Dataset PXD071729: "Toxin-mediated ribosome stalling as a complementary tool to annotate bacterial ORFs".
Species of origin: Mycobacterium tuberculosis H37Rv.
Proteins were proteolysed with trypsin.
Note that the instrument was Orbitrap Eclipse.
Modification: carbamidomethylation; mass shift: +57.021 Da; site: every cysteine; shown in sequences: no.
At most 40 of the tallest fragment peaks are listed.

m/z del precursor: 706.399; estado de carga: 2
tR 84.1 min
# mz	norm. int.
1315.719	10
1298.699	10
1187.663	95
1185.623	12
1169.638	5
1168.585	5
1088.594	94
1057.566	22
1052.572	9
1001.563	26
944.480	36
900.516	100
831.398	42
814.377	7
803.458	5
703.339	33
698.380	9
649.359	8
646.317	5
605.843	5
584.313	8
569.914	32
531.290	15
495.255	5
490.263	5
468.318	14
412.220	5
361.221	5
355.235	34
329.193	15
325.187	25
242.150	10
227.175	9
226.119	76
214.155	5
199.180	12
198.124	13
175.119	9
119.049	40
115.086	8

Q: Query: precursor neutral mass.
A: Applying (m/z − 1.00728) × 2 yields 1410.783 Da.

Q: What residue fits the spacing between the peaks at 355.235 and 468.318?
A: The spacing comes out at 113.083. That corresponds to leucine or isoleucine (L/I), residue mass 113.084.

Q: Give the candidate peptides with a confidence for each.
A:
1. LLQLLQGDTTPGR (prob. 0.99)

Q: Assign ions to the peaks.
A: y1 at 175.12, a2 at 199.18, b2 at 227.18, y3 at 329.19, b3 at 355.24, b4 at 468.32, y5 at 531.29, y11-H2O++ at 584.31, y6 at 646.32, y7 at 703.34, y8-NH3 at 814.38, y8 at 831.40, y9 at 944.48, y10 at 1057.57, y11 at 1185.62, y12 at 1298.70

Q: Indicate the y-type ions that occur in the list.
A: y1, y3, y5, y6, y7, y8, y9, y10, y11 and y12.

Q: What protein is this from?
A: Acylphosphatase (acyP, P9WQC9), residues 60 to 72.

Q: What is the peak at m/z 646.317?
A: The ion y6 gives the peak at m/z 646.317; it corresponds to the last 6 residues (DTTPGR), charge 1+.